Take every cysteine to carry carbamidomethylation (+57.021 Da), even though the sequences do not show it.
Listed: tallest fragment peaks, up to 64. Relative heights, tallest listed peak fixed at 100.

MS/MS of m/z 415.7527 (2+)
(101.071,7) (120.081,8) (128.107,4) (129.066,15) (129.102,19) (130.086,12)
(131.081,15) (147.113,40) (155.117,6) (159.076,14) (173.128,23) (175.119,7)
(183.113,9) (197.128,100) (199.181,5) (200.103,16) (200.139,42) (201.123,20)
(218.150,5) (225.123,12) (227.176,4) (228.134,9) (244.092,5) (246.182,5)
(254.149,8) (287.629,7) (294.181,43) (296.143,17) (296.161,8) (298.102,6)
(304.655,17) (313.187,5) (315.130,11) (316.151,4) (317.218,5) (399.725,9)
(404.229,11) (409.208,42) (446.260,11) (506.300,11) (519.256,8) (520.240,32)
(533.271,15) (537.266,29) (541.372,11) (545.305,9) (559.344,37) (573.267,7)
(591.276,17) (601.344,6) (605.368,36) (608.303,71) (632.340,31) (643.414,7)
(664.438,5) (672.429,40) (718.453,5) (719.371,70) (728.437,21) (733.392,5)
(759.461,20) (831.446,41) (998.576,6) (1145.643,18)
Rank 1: ASLLEAVK
Match probability: 99%
Chemical formula: C37H67N9O12
Precursor error: -0.1 ppm
Intensity explained: 19%
Cleavages seen: 7 of 7
Measured neutral mass: 829.491 Da
Order not fixed by the main ion series: none
Annotated peaks: [(672.429, "y6"), (147.113, "y1"), (559.344, "y5"), (759.461, "y7"), (129.102, "y1-18"), (131.081, "a2"), (159.076, "b2"), (130.086, "y1-17"), (446.260, "y4"), (254.149, "b3-18"), (317.218, "y3"), (246.182, "y2")]

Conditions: Origin (species): Nicotiana benthamiana. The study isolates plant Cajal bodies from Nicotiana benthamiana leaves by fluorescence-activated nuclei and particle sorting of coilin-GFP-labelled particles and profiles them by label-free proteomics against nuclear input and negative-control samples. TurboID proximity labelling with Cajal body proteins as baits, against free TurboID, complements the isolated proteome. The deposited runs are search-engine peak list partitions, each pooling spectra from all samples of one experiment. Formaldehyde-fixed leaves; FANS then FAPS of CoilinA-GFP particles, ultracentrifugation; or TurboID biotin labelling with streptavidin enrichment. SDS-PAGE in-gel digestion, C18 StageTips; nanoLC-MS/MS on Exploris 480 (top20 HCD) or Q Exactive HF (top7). Conditions of this sample: material: leaf nuclear fractions and isolated Cajal bodies; extract: fluorescence-activated sorted nuclei and particles, crosslink reversed; method: label-free, Orbitrap Exploris 480, top20 HCD; pooled peak list. The peptides come from proteins digested with trypsin. Fragment peaks have been charge-reduced to 1+ wherever their charge could be determined.